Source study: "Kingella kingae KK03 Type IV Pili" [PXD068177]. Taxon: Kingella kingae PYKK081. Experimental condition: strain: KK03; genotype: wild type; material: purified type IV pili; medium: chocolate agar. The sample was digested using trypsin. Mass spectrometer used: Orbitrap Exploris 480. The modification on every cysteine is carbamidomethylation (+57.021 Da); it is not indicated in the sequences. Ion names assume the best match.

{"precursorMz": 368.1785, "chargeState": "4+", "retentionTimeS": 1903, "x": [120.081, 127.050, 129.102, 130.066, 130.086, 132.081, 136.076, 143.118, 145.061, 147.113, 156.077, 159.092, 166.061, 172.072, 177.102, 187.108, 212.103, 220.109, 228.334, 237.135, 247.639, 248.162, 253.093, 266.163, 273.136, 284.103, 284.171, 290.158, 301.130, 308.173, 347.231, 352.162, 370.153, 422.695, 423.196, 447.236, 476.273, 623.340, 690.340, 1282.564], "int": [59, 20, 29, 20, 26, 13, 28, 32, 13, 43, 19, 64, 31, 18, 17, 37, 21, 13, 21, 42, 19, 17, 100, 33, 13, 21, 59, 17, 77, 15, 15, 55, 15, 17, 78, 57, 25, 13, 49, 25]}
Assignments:
  127.050 SG-18 internal
  129.102 y1-18
  130.086 y1-17
  136.076 imm(Y)
  143.118 a2
  145.061 SG internal
  147.113 y1
  159.092 imm(W)
  172.072 GN internal
  187.108 VS internal
  212.103 b4^2
  237.135 VH internal
  253.093 HD internal
  266.163 y2-18
  273.136 YH-28 internal
  284.171 y2
  290.158 b3-18
  301.130 YH internal
  308.173 b3
  352.162 VHD internal
  422.695 y7-17^2
  423.196 b4
  447.236 y3
  690.340 y5
  1282.564 y11-17
Suggested sequence: AVHDVSGNGWYHK (99%)
Calculated mass: 1468.6848 Da | Mass error: +0.1 ppm | Bonds covered: 6 of 12 | Order not shown by the fragments: A1-H3, V5-N8, G9-W10